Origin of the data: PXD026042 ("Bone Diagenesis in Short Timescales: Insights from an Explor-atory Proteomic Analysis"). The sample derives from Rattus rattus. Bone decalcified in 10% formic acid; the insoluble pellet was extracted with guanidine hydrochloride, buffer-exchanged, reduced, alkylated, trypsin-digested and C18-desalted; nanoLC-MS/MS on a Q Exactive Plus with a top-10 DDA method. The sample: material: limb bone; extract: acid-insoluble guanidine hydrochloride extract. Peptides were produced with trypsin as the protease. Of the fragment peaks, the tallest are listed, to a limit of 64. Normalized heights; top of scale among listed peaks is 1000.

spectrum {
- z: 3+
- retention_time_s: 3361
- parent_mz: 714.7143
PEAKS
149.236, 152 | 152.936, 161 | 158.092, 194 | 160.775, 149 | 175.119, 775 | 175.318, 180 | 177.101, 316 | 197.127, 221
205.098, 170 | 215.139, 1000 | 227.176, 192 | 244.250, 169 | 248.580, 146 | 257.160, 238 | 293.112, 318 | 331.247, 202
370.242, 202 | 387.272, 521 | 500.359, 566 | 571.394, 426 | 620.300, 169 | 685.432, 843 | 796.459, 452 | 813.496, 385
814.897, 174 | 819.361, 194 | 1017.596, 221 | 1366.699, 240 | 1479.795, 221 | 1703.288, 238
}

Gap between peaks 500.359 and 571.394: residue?
A residue mass of 71.037, that of alanine (A), matches the observed gap of 71.035.

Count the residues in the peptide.
It contains 18 residues.

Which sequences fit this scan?
ELYEKLGEYGFQNAILVR
Certainty: 0.99
Also possible: none close

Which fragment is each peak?
158.092 is y1-NH3, 175.119 is y1, 177.101 is int(GF-CO), 205.098 is int(GF), 215.139 is a2, 227.176 is int(IL), 257.160 is y2-NH3, 293.112 is int(YE), 370.242 is y3-NH3, 387.272 is y3, 500.359 is y4, 571.394 is y5, 685.432 is y6, 796.459 is y7-NH3, 813.496 is y7, 1017.596 is y9, 1366.699 is y12, 1479.795 is y13

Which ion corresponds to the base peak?
m/z 215.139 corresponds to a2, i.e. the first 2 residues (EL), charge 1+, minus CO.

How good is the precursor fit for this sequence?
The calculated m/z comes out at 714.7125, for an error of +2.5 ppm.

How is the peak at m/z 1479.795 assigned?
Identity of m/z 1479.795: y13 - the last 13 residues (LGEYGFQNAILVR), charge 1+.

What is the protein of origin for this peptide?
Albumin (Alb, A0A0G2JSH5, Rattus norvegicus), residues 431 to 448.